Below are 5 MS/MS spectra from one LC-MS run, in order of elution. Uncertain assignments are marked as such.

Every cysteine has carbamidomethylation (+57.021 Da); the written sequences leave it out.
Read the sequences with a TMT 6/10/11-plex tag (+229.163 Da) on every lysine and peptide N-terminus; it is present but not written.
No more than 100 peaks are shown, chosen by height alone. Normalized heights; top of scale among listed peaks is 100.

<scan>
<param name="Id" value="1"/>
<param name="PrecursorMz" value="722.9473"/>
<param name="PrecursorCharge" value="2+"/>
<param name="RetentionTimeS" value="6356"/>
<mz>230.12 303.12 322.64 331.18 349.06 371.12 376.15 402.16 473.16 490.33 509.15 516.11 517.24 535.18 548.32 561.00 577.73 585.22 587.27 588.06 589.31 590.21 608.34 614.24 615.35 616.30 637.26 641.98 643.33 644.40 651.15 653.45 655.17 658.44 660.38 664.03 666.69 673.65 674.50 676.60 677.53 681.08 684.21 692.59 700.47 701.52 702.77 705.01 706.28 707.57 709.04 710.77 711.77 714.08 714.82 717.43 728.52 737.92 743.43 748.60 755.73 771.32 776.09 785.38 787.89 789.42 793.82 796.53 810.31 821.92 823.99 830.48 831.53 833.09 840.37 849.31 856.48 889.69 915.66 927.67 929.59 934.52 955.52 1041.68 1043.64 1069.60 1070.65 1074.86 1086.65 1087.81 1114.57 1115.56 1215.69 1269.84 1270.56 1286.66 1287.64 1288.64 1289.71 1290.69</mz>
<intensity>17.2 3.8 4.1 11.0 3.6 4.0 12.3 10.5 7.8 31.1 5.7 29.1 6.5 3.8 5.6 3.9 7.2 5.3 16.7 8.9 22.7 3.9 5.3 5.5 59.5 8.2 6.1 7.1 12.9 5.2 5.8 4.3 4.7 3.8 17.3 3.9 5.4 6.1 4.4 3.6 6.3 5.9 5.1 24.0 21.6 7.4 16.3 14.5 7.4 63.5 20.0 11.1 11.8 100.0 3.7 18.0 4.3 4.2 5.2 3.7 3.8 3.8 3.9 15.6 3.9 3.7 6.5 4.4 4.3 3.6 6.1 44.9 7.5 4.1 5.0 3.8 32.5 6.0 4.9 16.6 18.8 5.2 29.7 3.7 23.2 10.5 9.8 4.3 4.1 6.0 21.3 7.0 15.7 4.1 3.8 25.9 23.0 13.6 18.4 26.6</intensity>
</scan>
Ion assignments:
376.15	y1
490.33	y2
589.31	y3
660.38	y4
717.43	y5
830.48	y6
929.59	y7
1043.64	y8
1114.57	y9
331.18	b1
402.16	b2
615.35	b4
728.52	b5
785.38	b6
856.48	b7
955.52	b8
1069.60	b9
643.33	y4-NH3
303.12	a1
587.27	a4
700.47	a5 or y5-NH3
714.08	parent-H2O 2+
590.21	y3 13C
616.30	b4 13C
644.40	y4-NH3 13C
831.53	y6 13C
1115.56	y9 13C
Sequences that fit:
1. TANVLGAVNK - firm, 99%
Calculated mass: 1443.8815 Da; Precursor error: -1.0 ppm; Source protein: Sister chromatid cohesion protein PDS5 homolog B (Pds5b, Q4VA53); Protein's organism: Mus musculus

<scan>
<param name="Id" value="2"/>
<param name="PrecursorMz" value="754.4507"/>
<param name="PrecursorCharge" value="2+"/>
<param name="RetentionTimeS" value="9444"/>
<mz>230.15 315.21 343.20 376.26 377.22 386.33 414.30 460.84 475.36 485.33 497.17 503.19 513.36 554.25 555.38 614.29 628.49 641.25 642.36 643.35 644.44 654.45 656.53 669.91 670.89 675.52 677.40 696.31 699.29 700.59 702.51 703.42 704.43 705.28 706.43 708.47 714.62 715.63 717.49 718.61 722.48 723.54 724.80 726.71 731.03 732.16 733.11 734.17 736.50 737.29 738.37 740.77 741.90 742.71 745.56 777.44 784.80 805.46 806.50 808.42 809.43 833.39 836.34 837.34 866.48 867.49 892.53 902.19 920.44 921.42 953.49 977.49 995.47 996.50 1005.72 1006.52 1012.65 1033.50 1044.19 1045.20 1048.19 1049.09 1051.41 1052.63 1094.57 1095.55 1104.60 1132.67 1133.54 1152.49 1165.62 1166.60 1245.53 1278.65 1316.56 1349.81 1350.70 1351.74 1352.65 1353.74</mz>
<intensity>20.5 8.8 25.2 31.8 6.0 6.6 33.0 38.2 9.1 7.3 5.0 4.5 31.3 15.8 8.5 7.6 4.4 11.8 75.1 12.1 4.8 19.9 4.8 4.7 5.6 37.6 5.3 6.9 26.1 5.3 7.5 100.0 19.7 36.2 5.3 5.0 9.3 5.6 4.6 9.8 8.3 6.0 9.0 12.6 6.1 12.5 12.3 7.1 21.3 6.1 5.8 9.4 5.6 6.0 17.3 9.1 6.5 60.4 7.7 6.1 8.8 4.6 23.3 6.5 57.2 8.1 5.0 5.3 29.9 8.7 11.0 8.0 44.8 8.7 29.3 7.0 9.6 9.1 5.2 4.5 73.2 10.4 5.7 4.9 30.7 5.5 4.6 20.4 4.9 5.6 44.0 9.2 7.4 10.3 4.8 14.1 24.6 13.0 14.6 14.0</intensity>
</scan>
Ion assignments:
376.26	y1
475.36	y2
703.42	y4
866.48	y5
995.47	y6
1094.57	y7
1165.62	y8
343.20	b1
414.30	b2
513.36	b3
642.36	b4
805.46	b5
1033.50	b7
1132.67	b8
977.49	y6-H2O
315.21	a1
386.33	a2
485.33	a3
777.44	a5
1104.60	a8
745.56	parent-H2O 2+
377.22	y1 13C
643.35	b4 13C
704.43	y4 13C
806.50	b5 13C
867.49	y5 13C
996.50	y6 13C
1095.55	y7 13C
1133.54	b8 13C
1166.60	y8 13C
Sequences that fit:
1. LAVEYPMVK - firm, 99%
Calculated mass: 1506.8886 Da; Precursor error: -1.1 ppm; Source protein: Phosducin (Pdc, Q9QW08); Protein's organism: Mus musculus

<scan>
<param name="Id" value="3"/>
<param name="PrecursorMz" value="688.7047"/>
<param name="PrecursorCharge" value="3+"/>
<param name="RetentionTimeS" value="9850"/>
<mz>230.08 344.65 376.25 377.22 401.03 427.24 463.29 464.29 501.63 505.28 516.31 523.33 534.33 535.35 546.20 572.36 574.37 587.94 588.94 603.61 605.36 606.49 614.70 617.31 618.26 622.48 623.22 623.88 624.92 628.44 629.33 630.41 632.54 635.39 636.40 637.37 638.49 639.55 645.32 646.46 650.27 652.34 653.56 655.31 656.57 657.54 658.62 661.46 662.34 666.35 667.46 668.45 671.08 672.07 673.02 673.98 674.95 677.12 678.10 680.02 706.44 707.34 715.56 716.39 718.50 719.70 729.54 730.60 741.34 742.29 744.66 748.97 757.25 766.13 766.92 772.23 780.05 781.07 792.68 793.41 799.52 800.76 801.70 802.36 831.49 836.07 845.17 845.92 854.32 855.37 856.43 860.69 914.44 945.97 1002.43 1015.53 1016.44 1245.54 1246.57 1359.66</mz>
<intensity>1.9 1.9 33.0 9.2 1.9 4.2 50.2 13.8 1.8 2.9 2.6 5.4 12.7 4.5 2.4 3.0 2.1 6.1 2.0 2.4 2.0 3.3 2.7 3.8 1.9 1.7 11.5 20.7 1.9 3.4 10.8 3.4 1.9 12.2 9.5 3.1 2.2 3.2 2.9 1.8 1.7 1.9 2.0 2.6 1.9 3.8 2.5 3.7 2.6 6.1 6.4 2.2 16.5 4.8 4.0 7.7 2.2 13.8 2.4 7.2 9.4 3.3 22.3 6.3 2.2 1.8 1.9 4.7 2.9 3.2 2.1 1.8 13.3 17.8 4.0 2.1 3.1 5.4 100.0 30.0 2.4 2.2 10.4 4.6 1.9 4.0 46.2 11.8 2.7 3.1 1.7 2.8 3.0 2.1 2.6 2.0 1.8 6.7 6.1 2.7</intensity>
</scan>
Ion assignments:
376.25	y1
463.29	y2
534.33	y3
635.39	y4
706.44	y5
718.50	y12 2+
860.69	y15 2+
629.33	b4
855.37	b6
1002.43	b7
587.94	b9 2+
1245.54	b10
623.22	b10 2+
680.02	b11 2+
715.56	b12 2+
801.70	b14 2+
845.17	b15 2+
671.08	b11-H2O 2+
792.68	b14-H2O 2+
766.13	b13 2+ or y13-H2O 2+
377.22	y1 13C
464.29	y2 13C
535.35	y3 13C
630.41	b4 13C
707.34	y5 13C
856.43	b6 13C
1246.57	b10 13C
Sequences that fit:
1. N[Deamidated]GNLPEFGDAIATASK - fair, 75%
2. NGN[Deamidated]LPEFGDAIATASK - speculative, 25%
Source protein: Talin-1 (Tln1, P26039); Protein's organism: Mus musculus

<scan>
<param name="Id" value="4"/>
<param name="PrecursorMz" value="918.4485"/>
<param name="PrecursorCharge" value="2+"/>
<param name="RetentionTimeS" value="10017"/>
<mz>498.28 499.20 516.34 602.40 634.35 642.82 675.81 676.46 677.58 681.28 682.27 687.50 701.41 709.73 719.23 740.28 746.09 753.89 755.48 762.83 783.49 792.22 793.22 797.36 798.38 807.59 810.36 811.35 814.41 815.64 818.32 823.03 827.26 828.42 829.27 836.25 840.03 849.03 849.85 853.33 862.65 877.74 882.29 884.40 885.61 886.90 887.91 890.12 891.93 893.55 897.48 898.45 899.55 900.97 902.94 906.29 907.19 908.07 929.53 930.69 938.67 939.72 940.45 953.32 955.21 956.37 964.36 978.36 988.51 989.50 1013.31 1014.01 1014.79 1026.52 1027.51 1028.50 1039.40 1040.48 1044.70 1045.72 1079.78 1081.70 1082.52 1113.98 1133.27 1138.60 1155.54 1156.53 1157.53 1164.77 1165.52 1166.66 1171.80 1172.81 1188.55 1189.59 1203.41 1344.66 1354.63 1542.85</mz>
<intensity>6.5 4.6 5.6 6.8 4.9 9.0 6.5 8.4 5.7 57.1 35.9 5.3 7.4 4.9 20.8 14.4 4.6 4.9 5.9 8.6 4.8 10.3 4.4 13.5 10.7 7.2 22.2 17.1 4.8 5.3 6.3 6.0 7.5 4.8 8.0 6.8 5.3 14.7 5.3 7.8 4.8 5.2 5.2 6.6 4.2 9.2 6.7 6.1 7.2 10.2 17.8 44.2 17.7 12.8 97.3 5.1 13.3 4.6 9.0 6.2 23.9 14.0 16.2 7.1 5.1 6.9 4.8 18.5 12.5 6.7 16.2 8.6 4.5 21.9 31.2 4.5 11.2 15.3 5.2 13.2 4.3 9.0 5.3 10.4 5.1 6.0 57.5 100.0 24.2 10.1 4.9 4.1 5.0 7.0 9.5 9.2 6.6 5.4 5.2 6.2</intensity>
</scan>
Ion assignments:
681.28	y6
810.36	y7
1039.40	y10
634.35	b3
797.36	b4
898.45	b5
1026.52	b7
1155.54	b8
1138.60	b8-NH3
899.55	b5 13C
Sequences that fit:
1. YQLYTGAEPTTSEF - fair, 65%

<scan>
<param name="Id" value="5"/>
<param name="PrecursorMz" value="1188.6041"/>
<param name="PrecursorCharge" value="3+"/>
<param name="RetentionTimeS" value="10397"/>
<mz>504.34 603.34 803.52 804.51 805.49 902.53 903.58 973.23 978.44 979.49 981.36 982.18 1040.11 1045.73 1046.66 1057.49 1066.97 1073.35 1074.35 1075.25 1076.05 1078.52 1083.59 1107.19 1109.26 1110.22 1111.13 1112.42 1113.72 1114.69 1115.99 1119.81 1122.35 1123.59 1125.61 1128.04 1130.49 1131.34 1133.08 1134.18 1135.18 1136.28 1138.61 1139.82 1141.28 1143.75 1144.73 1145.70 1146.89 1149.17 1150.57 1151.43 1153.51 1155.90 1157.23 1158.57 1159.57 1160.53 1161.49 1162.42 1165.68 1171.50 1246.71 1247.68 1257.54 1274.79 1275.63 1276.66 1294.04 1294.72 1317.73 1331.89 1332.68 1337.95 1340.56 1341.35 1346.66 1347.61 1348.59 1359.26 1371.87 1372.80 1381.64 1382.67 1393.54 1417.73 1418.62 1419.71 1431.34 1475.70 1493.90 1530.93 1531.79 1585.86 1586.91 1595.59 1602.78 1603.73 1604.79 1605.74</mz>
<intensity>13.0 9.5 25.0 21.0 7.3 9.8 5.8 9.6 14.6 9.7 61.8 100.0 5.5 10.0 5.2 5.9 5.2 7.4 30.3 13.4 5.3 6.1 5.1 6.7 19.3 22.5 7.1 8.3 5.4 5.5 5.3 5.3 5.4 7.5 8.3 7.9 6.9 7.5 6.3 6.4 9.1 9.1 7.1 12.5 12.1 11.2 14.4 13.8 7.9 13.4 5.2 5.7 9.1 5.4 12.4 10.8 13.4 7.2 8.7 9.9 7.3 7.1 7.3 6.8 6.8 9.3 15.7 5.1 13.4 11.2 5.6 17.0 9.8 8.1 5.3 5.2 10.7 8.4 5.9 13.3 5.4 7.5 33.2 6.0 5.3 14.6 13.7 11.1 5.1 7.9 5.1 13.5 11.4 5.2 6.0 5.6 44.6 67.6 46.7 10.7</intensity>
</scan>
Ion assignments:
504.34	y2
603.34	y3
803.52	y5
902.53	y6
1143.75	y8
981.36	y15 2+
1109.26	y18 2+
1144.73	y19 2+
978.44	b7
1275.63	b10
1346.66	b11
1417.73	b12
1602.78	b14
1045.73	b18 2+
1274.79	b22 2+
1057.49	b8-H2O
903.58	y6 13C
979.49	b7 13C
1276.66	b10 13C
1347.61	b11 13C
1418.62	b12 13C
Sequences that fit:
1. TQEDTSSPLSAAGQPENM[Oxidation]DSQQLVSLVQK with an M+1 precursor - tentative, 45%
2. TQEDTSSPLSAAGQP[Oxidation]ENMDSQQLVSLVQK with an M+1 precursor - speculative, 35%
Source protein: Transformation/transcription domain-associated protein (Trrap, Q80YV3); Protein's organism: Mus musculus

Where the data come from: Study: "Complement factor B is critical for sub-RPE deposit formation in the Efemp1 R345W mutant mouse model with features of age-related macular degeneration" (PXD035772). Species of origin: Mus musculus. Digestion of the proteins employed trypsin. Instrument and fragmentation method: Orbitrap Fusion Lumos, CID. Fragments were measured at unit resolution, so match them within 0.5 m/z.